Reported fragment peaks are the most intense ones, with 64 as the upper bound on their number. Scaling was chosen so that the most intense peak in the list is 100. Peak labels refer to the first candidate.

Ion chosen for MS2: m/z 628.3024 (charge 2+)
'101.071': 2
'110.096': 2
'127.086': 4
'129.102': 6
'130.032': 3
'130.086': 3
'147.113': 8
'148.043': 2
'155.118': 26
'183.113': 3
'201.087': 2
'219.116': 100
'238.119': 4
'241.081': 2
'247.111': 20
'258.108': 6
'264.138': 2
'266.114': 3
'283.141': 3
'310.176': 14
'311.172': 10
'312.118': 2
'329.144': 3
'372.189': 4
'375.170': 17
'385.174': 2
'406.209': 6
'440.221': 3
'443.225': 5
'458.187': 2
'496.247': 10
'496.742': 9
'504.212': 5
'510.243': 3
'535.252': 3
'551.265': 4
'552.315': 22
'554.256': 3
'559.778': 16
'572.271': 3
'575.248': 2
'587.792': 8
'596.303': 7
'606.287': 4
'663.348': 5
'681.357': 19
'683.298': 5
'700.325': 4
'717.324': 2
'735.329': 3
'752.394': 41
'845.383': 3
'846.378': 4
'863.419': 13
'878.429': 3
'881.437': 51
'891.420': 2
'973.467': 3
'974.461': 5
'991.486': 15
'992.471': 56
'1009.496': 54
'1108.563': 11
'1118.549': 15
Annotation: y1 147.113 | y2 310.176 | y3 552.315 | y4 681.357 | y5 752.394 | y6 881.437 | y7 1009.496 | y8 1108.563 | b2 247.111 | b3 375.170 | b4 504.212 | b5 575.248 | y1-H2O 129.102 | y1-NH3 130.086 | y4-H2O 663.348 | y6-H2O 863.419 | y7-H2O 991.486 | y7-NH3 992.471 | y7-H2O++ 496.247 | y7-NH3++ 496.742 | b2-CH4SO 183.113 | b3-CH4SO 311.172 | a2 219.116 | prec-CH4SO++ 596.303 | int EA 201.087 | int QE 258.108 | int QEA 329.144 | int EK(gg) 372.189 | int K(gg)Y 406.209 | int AEK(gg) 443.225 | int QEAE 458.187 | int EK(gg)Y 535.252 | int EAEK(gg) 572.271 | int AEK(gg)Y 606.287 | Imm-Q 101.071
Best candidate: M(ox)VQEAEK(gg)YK [high, 99%]
Error: -0.9 ppm
Explained intensity: 79%
Backbone bonds with an ion: 8 of 8
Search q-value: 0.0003
Protein: Heat shock cognate 71 kDa protein (Hspa8, P63017)
Organism: Mus musculus
Neutral mass: 1254.590 Da
Stretches of unproven order: none

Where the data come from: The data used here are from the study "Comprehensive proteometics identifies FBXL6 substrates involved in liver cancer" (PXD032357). The sample analysed here came from Mus musculus. The sample: material: liver tissue; health: normal tissue. Peptides were produced with trypsin as the protease. How were the spectra acquired? On Orbitrap Fusion, using HCD.